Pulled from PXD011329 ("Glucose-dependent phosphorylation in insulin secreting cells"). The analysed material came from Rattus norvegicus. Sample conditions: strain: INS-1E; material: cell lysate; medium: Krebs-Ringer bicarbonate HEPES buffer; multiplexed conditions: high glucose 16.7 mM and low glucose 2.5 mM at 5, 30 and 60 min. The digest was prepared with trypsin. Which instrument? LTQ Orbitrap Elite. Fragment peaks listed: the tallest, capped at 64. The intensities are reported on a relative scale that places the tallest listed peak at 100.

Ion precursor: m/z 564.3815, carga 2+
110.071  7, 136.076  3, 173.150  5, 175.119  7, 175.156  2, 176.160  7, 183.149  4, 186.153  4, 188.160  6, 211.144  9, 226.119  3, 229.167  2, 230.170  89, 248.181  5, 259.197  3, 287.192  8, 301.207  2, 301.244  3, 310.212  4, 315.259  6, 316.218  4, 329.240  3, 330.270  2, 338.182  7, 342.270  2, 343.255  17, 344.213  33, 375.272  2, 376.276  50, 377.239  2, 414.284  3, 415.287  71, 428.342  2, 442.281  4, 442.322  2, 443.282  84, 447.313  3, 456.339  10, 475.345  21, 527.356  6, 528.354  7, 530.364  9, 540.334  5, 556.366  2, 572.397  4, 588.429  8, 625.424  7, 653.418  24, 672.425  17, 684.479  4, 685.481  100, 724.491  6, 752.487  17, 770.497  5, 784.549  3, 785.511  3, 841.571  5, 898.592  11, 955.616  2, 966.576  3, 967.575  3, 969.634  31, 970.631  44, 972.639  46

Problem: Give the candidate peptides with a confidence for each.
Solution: [+229.1629]-GGVPLVK[+229.1629], 99%

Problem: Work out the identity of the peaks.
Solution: 376.276 = y1, 475.345 = y2, 588.429 = y3, 685.481 = y4, 784.549 = y5, 841.571 = y6, 287.192 = b1, 344.213 = b2, 443.282 = b3, 540.334 = b4, 653.418 = b5, 752.487 = b6, 259.197 = a1, 316.218 = a2, 415.287 = a3, 625.424 = a5, 724.491 = a6, 183.149 = internal-PL-CO, 211.144 = internal-PL, 310.212 = internal-VPL, 230.170 = cleaved tag

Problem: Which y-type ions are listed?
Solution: y1, y2, y3, y4, y5 and y6.

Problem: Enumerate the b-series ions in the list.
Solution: b1, b2, b3, b4, b5 and b6.

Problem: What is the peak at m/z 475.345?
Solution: The peak at m/z 475.345 is assigned to y2, which represents the last 2 residues (VK), charge 1+.

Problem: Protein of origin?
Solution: Eukaryotic translation initiation factor 3 subunit C (Eif3c, B5DFC8), residues 304 to 310; number of other genes with the same peptide: 1.